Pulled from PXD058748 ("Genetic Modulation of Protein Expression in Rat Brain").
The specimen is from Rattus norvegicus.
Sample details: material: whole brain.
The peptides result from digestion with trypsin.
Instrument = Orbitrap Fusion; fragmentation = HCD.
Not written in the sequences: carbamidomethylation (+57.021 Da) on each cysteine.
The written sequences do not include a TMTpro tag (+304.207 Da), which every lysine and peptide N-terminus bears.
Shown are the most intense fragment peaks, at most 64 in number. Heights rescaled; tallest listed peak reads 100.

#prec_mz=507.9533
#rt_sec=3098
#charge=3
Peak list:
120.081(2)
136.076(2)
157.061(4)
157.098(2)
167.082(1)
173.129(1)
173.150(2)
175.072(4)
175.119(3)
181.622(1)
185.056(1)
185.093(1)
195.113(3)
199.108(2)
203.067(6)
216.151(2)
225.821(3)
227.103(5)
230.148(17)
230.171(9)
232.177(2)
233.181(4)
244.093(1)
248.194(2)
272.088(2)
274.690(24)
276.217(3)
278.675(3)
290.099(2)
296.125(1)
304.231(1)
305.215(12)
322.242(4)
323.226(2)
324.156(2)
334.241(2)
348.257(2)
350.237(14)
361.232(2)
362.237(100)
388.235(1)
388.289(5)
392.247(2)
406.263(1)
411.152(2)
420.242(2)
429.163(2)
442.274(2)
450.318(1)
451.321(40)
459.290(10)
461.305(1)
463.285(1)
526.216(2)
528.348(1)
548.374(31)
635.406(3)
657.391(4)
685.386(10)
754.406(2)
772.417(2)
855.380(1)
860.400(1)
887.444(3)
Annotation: 451.321 is y1 | 548.374 is y2 | 274.690 is y2++ | 635.406 is y3 | 362.237 is b1 | 459.290 is b2 | 685.386 is b4 | 772.417 is b5 | 887.444 is b6 | 754.406 is b5-H2O | 334.241 is a1 | 528.348 is a3 | 657.391 is a4 | 157.098 is internal-SP-CO | 167.082 is internal-SP-H2O | 175.072 is internal-SD-CO | 185.056 is internal-SD-H2O | 185.093 is internal-SP | 195.113 is internal-PP | 199.108 is internal-PE-CO | 203.067 is internal-SD | 227.103 is internal-PE | 272.088 is internal-SDS-H2O | 290.099 is internal-SDS | 324.156 is internal-PPE | 429.163 is internal-PESD | 526.216 is internal-PPESD | 305.215 is cleaved tag
First choice: GPPESDSPK
Confidence: near certain
Chemical formula: C54[13C]14H110N12[15N]4O22 | Calculated monoisotopic mass: 1520.8332 Da | Precursor mass error: +3.2 ppm | Intensity explained: 72% | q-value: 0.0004 | From protein: Ankyrin 1 (Ank1, A0A8I5ZJ94) | Location: 1798-1806 | Protein's organism: Rattus norvegicus | Neutral mass: 1520.838 Da | Stretches of unproven order: P3-E4